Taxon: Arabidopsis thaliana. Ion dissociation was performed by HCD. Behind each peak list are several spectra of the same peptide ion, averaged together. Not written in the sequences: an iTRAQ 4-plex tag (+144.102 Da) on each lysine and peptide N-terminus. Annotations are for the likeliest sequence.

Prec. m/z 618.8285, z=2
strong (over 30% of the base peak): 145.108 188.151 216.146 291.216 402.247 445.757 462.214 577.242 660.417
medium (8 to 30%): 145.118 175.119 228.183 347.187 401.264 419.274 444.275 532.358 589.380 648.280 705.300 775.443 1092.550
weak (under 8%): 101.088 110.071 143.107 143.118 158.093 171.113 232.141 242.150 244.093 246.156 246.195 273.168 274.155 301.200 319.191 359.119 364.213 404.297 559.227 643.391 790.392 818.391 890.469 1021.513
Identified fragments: 291.216: y1 +K, 419.274: y2 +Q, 532.358: y3 +L, 589.380: y4 +G, 660.417: y5 +A, 775.443: y6 +D, 890.469: y7 +D, 1021.513: y8 +M, 216.146: b1 +A, 347.187: b2 +M, 462.214: b3 +D, 577.242: b4 +D, 648.280: b5 +A, 705.300: b6 +G, 818.391: b7 +L, 401.264: y2-H2O, 402.247: y2-NH3, 643.391: y5-NH3, 559.227: b4-H2O, 188.151: a1, 319.191: a2, 790.392: a7, 143.118: internal GL-CO, 171.113: internal GL, 242.150: internal LQ, 244.093: internal DAG, 359.119: internal DDAG, 145.108: tag ion
Possible peptides:
- AMDDAGLQK, very high
Mods: only the fixed ones | Formula: C46[13C]6H89N13[15N]2O17S | Intensity explained: 75% | Bond coverage: 8 of 8